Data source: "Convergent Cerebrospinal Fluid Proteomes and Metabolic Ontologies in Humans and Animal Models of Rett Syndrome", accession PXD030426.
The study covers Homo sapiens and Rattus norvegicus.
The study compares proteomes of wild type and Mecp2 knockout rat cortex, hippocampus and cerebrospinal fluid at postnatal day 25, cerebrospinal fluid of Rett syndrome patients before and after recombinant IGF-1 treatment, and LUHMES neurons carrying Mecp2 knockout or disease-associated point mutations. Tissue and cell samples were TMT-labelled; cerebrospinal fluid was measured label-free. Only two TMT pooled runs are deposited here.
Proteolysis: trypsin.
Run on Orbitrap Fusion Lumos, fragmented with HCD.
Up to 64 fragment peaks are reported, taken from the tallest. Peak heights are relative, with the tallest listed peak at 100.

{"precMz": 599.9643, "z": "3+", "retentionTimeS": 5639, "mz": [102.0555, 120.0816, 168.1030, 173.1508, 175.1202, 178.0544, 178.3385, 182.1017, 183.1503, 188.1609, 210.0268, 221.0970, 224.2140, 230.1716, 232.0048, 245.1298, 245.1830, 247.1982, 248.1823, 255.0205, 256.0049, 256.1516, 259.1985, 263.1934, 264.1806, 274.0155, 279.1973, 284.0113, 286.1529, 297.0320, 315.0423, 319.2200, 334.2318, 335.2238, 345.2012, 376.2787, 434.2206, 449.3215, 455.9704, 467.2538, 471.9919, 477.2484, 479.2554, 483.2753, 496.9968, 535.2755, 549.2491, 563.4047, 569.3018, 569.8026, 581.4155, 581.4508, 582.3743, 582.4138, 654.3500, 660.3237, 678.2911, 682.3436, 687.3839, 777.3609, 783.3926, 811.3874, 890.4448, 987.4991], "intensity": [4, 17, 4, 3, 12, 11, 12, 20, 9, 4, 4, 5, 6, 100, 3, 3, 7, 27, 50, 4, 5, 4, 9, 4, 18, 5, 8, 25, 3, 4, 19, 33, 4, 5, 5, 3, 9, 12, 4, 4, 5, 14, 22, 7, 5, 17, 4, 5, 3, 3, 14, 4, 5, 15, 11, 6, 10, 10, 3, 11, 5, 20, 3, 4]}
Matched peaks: 175.1202 y1 | 434.2206 y3 | 549.2491 y4 | 678.2911 y5 | 777.3609 y6 | 890.4448 y7 | 987.4991 y8 | 535.2755 b2 | 682.3436 b3 | 811.3874 b4 | 286.1529 y2-NH3 | 654.3500 a3 | 783.3926 a4 | 102.0555 E immonium | 120.0816 F immonium | 230.1716 intact tag
Candidate sequences: {"[+229.1629]-SW[+31.9898]FEPLVEDMQR": "90%"}
Chemical formula: C77[13C]4H121N18[15N]O25S; Theoretical neutral mass: 1796.8606 Da; Precursor mass error: +5.8 ppm; Bond coverage: 9 of 11; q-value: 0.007; Source protein: Apolipoprotein E (APOE, P02649); Neutral mass: 1796.871 Da